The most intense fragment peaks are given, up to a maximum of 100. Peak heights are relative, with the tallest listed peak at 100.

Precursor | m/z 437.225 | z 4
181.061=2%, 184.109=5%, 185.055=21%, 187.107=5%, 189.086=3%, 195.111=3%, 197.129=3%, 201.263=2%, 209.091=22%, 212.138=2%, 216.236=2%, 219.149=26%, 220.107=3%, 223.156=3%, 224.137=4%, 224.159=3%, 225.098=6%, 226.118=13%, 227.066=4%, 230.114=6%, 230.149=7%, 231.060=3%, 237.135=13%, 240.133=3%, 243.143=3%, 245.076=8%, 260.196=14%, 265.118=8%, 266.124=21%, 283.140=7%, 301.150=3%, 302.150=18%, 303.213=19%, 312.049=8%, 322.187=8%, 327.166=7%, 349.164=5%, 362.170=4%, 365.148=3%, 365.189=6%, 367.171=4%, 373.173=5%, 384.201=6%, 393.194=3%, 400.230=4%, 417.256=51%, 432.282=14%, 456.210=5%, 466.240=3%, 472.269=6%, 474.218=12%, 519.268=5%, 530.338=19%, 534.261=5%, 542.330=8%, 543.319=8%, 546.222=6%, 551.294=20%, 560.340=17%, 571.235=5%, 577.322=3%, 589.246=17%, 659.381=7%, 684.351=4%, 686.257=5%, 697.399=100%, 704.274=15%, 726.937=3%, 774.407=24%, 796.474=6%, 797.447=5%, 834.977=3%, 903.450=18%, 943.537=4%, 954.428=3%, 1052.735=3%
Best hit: N[Deamidated]DTKEDVFVHQTAIK
How sure: 0.98
Other contenders: none in contention
PTMs: deamidation on N1 | Calculated mass: 1744.8632 Da | Explained intensity: 37% | Bond coverage: 9 of 14 | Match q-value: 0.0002 | Measured neutral mass: 1744.871 Da | Stretches of unproven order: N1-D2, T3-E5, T12-A13, I14-K15
Fragment assignments: 231.060 is b2 | 260.196 is y2 | 283.140 is internal QTA-H2O | 301.150 is internal QTA | 349.164 is internal HQT-H2O | 362.170 is internal DVF | 367.171 is internal HQT | 373.173 is internal KED | 384.201 is internal FVH | 432.282 is y4 | 466.240 is internal VHQT | 472.269 is y8^2 | 474.218 is internal DTKE | 542.330 is y5-H2O | 543.319 is y5-NH3 | 560.340 is y5 | 571.235 is b5-H2O | 589.246 is b5 | 686.257 is b6-H2O | 697.399 is y6 | 704.274 is b6 | 796.474 is y7 | 943.537 is y8

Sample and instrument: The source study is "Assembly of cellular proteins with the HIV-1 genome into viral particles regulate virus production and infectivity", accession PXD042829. Species of origin: Homo sapiens. Experimental condition: strain: SupT1; material: virion RNA interactome capture eluate (oligo(dT) capture of purified viral particles). Protease: trypsin. The mass spectrometer was Q Exactive. Charge deconvolution was applied to those fragments whose charge was readable.